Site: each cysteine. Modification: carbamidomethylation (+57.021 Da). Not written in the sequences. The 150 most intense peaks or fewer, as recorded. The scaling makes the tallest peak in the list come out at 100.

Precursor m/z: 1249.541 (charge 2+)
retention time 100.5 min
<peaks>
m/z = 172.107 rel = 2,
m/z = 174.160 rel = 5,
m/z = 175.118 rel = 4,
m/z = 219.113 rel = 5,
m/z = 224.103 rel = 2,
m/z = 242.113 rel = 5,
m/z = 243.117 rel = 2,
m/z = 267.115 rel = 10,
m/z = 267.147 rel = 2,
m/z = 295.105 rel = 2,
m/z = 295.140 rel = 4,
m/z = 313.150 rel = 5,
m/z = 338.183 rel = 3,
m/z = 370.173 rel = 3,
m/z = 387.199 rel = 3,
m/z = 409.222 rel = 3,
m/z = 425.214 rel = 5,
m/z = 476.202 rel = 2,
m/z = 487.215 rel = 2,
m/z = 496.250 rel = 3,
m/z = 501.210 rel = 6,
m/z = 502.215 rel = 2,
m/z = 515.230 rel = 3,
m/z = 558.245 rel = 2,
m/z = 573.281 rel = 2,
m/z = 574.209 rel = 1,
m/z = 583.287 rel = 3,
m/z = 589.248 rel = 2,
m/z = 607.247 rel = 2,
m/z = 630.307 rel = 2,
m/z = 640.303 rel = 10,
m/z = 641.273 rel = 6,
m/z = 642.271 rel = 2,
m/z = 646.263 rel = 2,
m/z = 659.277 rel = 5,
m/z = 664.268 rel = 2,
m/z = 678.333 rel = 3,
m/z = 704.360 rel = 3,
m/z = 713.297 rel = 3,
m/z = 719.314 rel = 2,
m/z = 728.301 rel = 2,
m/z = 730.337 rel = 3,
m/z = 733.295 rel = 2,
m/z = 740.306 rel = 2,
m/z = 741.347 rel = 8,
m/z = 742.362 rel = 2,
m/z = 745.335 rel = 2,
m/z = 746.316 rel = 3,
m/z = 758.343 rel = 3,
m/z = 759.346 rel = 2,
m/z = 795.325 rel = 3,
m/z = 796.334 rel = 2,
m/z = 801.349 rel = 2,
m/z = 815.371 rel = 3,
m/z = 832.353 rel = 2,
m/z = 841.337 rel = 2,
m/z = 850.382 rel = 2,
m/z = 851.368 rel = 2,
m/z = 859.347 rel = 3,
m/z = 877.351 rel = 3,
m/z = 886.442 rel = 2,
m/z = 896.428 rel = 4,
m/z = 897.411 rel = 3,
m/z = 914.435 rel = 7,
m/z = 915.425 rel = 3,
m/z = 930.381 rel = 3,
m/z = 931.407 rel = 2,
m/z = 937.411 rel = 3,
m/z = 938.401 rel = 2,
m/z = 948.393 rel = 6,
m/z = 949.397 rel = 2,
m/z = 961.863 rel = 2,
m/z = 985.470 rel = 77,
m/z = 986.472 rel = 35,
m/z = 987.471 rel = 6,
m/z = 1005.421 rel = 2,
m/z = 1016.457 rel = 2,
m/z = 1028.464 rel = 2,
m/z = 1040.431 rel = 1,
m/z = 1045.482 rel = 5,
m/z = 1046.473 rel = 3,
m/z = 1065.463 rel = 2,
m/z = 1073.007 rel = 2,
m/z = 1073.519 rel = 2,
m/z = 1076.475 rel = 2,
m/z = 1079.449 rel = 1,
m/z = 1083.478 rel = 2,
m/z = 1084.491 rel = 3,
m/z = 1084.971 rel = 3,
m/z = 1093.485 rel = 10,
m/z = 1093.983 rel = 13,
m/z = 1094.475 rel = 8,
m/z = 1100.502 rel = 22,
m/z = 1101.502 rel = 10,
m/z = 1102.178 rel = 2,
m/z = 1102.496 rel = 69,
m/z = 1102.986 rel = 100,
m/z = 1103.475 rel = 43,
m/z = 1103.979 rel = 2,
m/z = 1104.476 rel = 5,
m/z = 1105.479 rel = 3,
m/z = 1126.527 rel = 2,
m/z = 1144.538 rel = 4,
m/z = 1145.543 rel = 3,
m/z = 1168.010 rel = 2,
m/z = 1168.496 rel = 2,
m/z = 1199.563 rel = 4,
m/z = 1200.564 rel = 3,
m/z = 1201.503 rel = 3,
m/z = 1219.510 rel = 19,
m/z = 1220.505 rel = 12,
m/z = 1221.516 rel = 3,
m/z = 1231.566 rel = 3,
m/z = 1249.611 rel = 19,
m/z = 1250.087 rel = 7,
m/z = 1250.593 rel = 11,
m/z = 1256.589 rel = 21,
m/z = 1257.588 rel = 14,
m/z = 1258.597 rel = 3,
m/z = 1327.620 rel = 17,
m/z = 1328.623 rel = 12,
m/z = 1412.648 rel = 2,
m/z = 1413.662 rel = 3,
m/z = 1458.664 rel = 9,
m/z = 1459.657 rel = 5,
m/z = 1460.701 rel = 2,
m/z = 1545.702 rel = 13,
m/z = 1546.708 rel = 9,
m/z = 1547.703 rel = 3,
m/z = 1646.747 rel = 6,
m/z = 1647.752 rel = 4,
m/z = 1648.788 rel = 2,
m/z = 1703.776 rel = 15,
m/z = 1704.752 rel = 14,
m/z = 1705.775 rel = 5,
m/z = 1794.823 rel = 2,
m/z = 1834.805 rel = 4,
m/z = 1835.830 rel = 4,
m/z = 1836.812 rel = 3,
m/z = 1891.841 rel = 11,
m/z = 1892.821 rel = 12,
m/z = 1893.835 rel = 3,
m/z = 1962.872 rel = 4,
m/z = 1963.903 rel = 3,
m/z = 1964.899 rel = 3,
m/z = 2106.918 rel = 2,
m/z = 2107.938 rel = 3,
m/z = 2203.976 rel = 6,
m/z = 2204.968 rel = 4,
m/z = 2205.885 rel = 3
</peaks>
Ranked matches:
1. YMPGSAGMGTSMAGVDPFTGSSAYR (confidence 99%)
Molecular formula: C106H160N28O36S3
Share of listed intensity explained: 52%
Cleavages seen: 22 of 24
Protein match: Phospholipase A-2-activating protein (Plaa, G3HH63)
Protein's organism: Cricetulus griseus
Neutral mass: 2497.067 Da
Assigned peaks:
175.118: y1
338.183: y2
409.222: y3
496.250: y4
583.287: y5
640.303: y6
741.347: y7
985.470: y9
1100.502: y10
1199.563: y11
1256.589: y12
1327.620: y13
1458.664: y14
1545.702: y15
1646.747: y16
1703.776: y17
1834.805: y18
1891.841: y19
1962.872: y20
2106.918: y22
2203.976: y23
1102.496: y23 2+
1168.010: y24 2+
295.105: b2
607.247: b6
664.268: b7
795.325: b8
1040.431: b11
1083.478: y10-NH3
815.371: y16-NH3 2+
937.411: y19-H2O 2+
1016.457: y21-H2O 2+
1093.485: y23-H2O 2+
589.248: b6-H2O
646.263: b7-H2O
267.115: a2
224.103: int PGS-H2O
242.113: int PGS
313.150: int PGSA
370.173: int PGSAG
501.210: int PGSAGM
243.117: int PGS iso1
502.215: int PGSAGM iso1
796.334: b8 iso1
986.472: y9 iso1
987.471: y9 iso2
1093.983: y23-H2O 2+ iso1
1101.502: y10 iso1
1200.564: y11 iso1
1257.588: y12 iso1
1258.597: y12 iso2
1328.623: y13 iso1
1459.657: y14 iso1
1546.708: y15 iso1
1547.703: y15 iso2
1647.752: y16 iso1
2107.938: y22 iso1
2204.968: y23 iso1

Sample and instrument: The sample was obtained from Cricetulus griseus. Digestion enzyme: trypsin. The instrument was Orbitrap Eclipse, and the fragmentation method was HCD.